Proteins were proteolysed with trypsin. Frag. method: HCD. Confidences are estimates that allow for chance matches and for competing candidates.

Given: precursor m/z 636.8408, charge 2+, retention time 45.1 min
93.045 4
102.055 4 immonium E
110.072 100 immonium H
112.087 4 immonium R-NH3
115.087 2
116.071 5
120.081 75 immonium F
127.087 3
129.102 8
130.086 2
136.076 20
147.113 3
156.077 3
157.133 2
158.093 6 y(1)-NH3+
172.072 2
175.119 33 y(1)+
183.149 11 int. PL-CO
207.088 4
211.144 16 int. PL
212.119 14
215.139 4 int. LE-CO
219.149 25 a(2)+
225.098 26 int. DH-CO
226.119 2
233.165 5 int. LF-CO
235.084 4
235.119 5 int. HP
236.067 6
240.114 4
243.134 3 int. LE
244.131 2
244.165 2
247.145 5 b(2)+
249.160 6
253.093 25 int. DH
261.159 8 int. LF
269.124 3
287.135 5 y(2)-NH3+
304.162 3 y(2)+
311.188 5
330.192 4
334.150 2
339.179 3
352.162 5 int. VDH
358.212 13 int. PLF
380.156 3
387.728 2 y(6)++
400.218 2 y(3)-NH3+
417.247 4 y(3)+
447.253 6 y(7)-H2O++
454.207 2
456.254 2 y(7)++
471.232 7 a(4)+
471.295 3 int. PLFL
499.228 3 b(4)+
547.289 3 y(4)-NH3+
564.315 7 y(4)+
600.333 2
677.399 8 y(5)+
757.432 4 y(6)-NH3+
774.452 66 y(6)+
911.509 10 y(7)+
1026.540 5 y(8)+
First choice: FVDHPLFLER (confidence 0.99)
PTMs: none; Elemental formula: C61H89N15O15; Theoretical neutral mass: 1271.6663 Da; Precursor mass error: +0.6 ppm; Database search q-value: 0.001; Specificity: one end was not made by the enzyme